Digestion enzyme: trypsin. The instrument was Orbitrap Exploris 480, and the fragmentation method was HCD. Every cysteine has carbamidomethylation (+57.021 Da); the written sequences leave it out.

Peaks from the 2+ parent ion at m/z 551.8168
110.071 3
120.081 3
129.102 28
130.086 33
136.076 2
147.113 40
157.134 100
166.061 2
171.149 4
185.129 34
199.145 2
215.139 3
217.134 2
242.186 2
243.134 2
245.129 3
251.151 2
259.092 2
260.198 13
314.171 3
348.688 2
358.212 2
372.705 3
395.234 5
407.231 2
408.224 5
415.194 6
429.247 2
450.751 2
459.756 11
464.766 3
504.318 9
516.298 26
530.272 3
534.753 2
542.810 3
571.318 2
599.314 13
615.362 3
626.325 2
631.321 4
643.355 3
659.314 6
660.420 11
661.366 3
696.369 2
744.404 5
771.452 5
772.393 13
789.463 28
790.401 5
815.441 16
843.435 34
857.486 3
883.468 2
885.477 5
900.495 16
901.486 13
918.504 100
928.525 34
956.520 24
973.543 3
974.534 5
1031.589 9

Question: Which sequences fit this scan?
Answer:
#1 ALEERPFLK 99%

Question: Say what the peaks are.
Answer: 120.081 -> imm(F); 129.102 -> y(1)-H2O; 130.086 -> y(1)-NH3; 147.113 -> y(1); 157.134 -> a(2); 185.129 -> b(2); 215.139 -> int(LE-CO); 217.134 -> int(PF-CO); 242.186 -> y(2)-H2O; 243.134 -> int(LE); 245.129 -> int(PF); 259.092 -> int(EE); 260.198 -> y(2); 314.171 -> b(3); 348.688 -> b(6)²⁺; 358.212 -> int(PFL); 395.234 -> y(6)²⁺; 415.194 -> int(EER); 450.751 -> y(7)-H2O²⁺; 459.756 -> y(7)²⁺; 504.318 -> y(4); 516.298 -> y(8)²⁺; 530.272 -> int(ERPF); 542.810 -> prec-H2O²⁺; 571.318 -> a(5); 599.314 -> b(5); 660.420 -> y(5); 696.369 -> b(6); 771.452 -> y(6)-H2O; 789.463 -> y(6); 815.441 -> a(7); 843.435 -> b(7); 900.495 -> y(7)-H2O; 901.486 -> y(7)-NH3; 918.504 -> y(7); 928.525 -> a(8); 956.520 -> b(8); 1031.589 -> y(8)